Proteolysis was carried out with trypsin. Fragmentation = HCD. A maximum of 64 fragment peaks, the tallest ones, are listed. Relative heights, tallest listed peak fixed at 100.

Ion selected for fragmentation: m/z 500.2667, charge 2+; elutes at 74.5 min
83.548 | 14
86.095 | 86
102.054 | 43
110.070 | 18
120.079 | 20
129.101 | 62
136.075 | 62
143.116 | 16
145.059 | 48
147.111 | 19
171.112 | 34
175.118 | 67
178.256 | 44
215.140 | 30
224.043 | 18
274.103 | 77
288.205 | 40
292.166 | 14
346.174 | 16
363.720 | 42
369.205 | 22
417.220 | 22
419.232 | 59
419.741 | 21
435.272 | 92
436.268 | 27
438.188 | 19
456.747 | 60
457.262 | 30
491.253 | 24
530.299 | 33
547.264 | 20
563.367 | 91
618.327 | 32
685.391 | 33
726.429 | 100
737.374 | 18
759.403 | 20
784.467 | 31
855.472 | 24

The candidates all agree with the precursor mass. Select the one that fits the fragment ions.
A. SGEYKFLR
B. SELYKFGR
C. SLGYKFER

A (SGEYKFLR). Ion matches (b and y): 10 for A, 2 for B and 2 for C.

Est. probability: 99%
Fragment ions:
86.095  immonium L/I
102.054  immonium E
120.079  immonium F
136.075  immonium Y
145.059  b2
175.118  y1
274.103  b3
288.205  y2
292.166  int. YK
363.720  y5^2
419.232  y6-H2O^2
435.272  y3
456.747  y7^2
491.253  precursor-H2O^2
563.367  y4
726.429  y5
855.472  y6